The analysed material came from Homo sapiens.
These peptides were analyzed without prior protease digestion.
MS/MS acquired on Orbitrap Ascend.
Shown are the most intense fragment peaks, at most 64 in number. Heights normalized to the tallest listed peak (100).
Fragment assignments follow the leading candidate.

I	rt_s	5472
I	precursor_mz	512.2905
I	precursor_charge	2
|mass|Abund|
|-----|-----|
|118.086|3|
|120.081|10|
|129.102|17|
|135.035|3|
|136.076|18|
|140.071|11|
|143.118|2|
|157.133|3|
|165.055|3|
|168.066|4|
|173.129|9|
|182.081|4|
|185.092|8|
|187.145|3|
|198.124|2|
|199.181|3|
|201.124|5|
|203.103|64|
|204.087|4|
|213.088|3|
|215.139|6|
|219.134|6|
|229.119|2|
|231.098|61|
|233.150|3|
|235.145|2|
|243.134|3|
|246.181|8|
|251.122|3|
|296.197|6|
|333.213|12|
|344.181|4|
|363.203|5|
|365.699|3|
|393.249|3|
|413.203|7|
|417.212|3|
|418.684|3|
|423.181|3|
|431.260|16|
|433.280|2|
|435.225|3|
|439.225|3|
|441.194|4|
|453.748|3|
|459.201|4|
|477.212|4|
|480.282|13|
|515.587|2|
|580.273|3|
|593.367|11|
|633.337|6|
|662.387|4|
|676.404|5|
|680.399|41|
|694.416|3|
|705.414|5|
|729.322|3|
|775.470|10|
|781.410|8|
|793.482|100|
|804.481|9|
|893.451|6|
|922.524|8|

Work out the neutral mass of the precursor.
By the relation M = (m/z − 1.00728) × 2, M is 1022.566 Da.

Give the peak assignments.
y7 793.482
a2 203.103
b2 231.098
y6 680.399
y4 480.282
y3 333.213
y5 593.367
y7-H2O 775.470
Imm-F 120.081
int(LS-CO) 173.129
y8 922.524
y2 246.181
b4-H2O 413.203
int(EL-CO) 215.139
int(LS) 201.124
int(FSK) 363.203
b3 344.181
y6-H2O 662.387
int(EL) 243.134
int(SLFS) 435.225
b8++ 453.748
y1 118.086
b2-H2O 213.088

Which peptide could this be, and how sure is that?
TELSLFSKV
Certainty: high

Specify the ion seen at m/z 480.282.
Identity of m/z 480.282: y4 - the last 4 residues (FSKV), charge 1+.

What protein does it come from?
Macrophage-expressed gene 1 protein (MPEG1, Q2M385), residues 117 to 125.

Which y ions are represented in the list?
y1, y2, y3, y4, y5, y6, y7 and y8.